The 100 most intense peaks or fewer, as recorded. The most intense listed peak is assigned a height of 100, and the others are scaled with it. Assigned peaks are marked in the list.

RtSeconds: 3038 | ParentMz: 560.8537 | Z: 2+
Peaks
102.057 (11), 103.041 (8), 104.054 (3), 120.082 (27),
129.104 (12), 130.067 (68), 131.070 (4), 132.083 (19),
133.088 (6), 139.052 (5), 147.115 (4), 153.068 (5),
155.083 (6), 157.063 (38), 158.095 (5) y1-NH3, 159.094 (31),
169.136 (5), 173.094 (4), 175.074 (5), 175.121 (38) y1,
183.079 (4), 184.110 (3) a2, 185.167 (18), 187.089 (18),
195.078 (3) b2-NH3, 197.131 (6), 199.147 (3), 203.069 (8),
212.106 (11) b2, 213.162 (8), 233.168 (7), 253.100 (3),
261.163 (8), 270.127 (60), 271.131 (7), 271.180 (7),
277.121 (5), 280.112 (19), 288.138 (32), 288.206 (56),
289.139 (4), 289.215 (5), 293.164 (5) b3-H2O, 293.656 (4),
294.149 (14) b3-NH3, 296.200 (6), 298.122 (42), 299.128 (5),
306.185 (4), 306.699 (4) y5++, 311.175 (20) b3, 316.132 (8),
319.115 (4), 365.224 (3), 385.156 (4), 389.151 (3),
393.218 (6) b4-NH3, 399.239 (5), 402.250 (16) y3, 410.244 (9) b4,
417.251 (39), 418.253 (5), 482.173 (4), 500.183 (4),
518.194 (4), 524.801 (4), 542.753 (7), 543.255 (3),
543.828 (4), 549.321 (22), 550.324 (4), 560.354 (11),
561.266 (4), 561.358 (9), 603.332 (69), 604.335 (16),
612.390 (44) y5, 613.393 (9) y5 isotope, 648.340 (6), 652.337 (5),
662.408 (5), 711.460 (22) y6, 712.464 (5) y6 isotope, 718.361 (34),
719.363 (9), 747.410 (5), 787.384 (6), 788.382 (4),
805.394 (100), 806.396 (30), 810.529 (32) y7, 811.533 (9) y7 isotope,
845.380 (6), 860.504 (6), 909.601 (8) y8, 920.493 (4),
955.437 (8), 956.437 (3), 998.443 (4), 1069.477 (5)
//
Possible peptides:
1) NPVVVPILNR 90%
2) NPVVVPINLR 5%
Modified residues: none; Elemental formula: C51H89N15O13; Calculated monoisotopic mass: 1119.6764 Da; Precursor error: +14.6 ppm; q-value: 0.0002; Neutral mass: 1119.693 Da; Order not fixed by the main ion series: N1-P2, P6-I7, L8-N9
Probable second peptide in the scan: EWSDWELR, 2+, precursor 560.76. Ions: y2 288.206 | b2 316.132 | y3 417.251 | b4 518.194 | y4 603.332 | y5 718.361 | y6 805.394

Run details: Enzyme: trypsin. Spectra were acquired by HCD fragmentation; the instrument was Q Exactive HF-X.